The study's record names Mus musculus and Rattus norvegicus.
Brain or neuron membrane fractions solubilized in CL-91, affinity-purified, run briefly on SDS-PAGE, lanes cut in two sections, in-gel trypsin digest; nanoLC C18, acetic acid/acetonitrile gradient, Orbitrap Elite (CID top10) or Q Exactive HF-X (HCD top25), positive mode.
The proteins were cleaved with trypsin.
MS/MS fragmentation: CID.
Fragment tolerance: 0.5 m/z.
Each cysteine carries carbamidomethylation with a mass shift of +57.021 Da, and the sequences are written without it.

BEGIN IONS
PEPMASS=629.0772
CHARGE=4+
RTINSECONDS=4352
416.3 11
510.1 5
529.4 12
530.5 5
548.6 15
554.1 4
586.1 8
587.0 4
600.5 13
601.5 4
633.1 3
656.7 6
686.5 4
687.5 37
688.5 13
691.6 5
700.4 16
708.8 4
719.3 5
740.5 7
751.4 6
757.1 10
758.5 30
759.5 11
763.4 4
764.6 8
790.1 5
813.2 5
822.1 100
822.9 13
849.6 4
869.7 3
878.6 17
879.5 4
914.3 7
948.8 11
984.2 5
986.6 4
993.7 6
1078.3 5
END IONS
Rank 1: ILQNSHGVEEEYQDLASALGLVK (very high)
Elemental formula: C110H177N29O38
Precursor error: -0.5 ppm
Bond coverage: 10 of 22
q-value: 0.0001
Protein's organism: Mus musculus
Measured neutral mass: 2512.280 Da
Peak identities: 416.3 y4, 529.4 y5, 530.5 y5 isotope, 600.5 y6, 601.5 y6 isotope, 687.5 y7, 688.5 y7 isotope, 700.4 b12(2+), 740.5 y8-H2O, 758.5 y8, 759.5 y8 isotope, 764.6 b13(2+), 822.1 b14(2+), 849.6 b8, 878.6 b15(2+), 948.8 b17-H2O(2+), 986.6 y10, 1078.3 b20(2+)